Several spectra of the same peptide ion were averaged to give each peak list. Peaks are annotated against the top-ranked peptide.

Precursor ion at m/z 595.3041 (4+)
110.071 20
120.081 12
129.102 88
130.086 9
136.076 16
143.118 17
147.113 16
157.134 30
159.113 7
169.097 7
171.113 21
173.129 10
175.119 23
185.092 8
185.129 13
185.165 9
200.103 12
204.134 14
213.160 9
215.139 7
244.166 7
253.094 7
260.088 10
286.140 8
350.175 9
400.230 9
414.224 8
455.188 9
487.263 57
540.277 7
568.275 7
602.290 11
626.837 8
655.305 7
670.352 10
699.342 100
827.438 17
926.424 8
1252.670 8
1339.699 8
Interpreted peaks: y7 (699.342), y5 (487.263), y1 (175.119), b2 (171.113), immonium H (110.071), a2 (143.118), y8 (827.438), y6 (602.290), y14²⁺ (670.352), int. GDS (260.088), y4 (400.230), y7²⁺ (350.175), int. TTDH (455.188), y13 (1252.670), y8²⁺ (414.224), b9 (926.424), y14 (1339.699), b3 (286.140), int. SP (185.092), y13²⁺ (626.837), int. PA (169.097), int. DH (253.094)
Putative peptide: LGDSVTTDHISPAGSIKPDSPAGR
Est. probability: 0.90
Could also be: nothing close
Modifications: none
Molecular formula: C100H164N30O37
Theoretical neutral mass: 2377.1874 Da
Share of listed intensity explained: 58%
Bonds covered: 11 of 23
Source protein: Aconitate hydratase A (acnA, P25516)
Organism: Escherichia coli
Residues the ladder does not order: L1-G2, S4-H9, P12-I16, P21-G23

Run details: Sample species: Escherichia coli. Fragmentation = HCD.